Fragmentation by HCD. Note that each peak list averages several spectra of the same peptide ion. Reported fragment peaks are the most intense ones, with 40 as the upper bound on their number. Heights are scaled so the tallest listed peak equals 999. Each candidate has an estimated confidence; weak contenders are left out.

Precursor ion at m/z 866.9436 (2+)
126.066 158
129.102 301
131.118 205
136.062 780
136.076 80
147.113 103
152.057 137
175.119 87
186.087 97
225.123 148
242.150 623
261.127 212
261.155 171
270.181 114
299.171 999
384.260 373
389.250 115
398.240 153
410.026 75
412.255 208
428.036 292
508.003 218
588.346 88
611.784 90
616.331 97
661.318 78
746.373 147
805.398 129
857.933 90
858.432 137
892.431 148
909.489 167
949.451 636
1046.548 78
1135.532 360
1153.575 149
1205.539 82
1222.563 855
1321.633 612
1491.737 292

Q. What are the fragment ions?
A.
| m/z | ion |
|---|---|
| 129.10 | y(1)-H2O |
| 147.11 | y(1) |
| 186.09 | int(QG) |
| 225.12 | b(2)-NH3 |
| 242.15 | b(2) |
| 261.16 | y(2) |
| 270.18 | int(GIV) |
| 299.17 | b(3) |
| 384.26 | a(4) |
| 389.25 | y(3) |
| 398.24 | int(QGIV) |
| 412.26 | b(4) |
| 588.35 | y(5) |
| 611.78 | y(11)++ |
| 661.32 | y(12)++ |
| 746.37 | y(14)++ |
| 805.40 | y(7) |
| 857.93 | precursor-H2O++ |
| 858.43 | precursor-NH3++ |
| 892.43 | y(8) |
| 949.45 | y(9) |
| 1135.53 | y(10) |
| 1205.54 | y(11)-NH3 |
| 1222.56 | y(11) |
| 1321.63 | y(12) |
| 1491.74 | y(14) |

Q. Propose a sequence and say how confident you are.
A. {"LQGIVSWGSGC[+57.0215]AQKNK": "99%"}

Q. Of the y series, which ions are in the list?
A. y1, y2, y3, y5, y7, y8, y9, y10, y11, y12 and y14.

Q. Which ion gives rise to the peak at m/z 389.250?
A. You are looking at y(3) at m/z 389.250, which corresponds to the last 3 residues (KNK), charge 1+.